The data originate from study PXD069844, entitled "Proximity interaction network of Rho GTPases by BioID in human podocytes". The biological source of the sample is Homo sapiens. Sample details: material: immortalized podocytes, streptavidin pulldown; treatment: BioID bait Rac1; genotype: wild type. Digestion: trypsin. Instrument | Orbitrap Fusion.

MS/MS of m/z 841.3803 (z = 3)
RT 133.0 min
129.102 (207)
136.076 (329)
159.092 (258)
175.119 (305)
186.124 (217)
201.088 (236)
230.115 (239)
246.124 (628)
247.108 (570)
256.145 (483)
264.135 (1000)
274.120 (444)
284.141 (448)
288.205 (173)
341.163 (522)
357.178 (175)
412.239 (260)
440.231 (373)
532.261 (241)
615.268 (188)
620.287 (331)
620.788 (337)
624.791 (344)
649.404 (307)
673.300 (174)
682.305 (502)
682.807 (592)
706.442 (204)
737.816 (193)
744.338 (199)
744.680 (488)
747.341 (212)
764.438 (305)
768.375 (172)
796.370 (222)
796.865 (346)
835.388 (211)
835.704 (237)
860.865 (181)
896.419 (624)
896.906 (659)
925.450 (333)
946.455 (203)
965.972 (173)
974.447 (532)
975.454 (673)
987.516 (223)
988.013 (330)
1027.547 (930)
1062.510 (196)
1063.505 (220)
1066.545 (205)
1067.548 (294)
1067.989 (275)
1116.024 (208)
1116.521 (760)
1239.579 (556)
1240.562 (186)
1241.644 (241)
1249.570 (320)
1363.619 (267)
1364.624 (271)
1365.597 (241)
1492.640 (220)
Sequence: QYPWGVAEVEN[+0.9840]GEHC[+58.0055]DFTILR, good
PTMs: deamidation on N11 and carboxymethylation on C15
Molecular formula: C112H160N28O37S
Theoretical neutral mass: 2521.1220 Da
Cleavages seen: 14 of 20
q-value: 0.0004
Protein match: Septin-7 (SEPTIN7, Q16181)
Protein positions: 266-286
Species: Homo sapiens
Neutral mass: 2521.119 Da
Identified fragments: imm(Y) 136.08, imm(W) 159.09, y1 175.12, a2 264.14, b2-H2O 274.12, y2 288.21, int PWG 341.16, int GVAE 357.18, int PWGV 440.23, b5-NH3 615.27, y10^2 624.79, y5 649.40, y11-H2O^2 673.30, y11^2 682.31, y11^2 isotope 682.81, y12-H2O^2 737.82, y6 764.44, y13^2 796.37, y13^2 isotope 796.87, parent-H2O^3 835.39, parent-NH3^3 835.70, y14^2 860.87, y15^2 896.42, y7 925.45, y17^2 974.45, y8 1062.51, y8 isotope 1063.51, y19^2 1116.02, y11 1363.62, y11 isotope 1364.62, y12 1492.64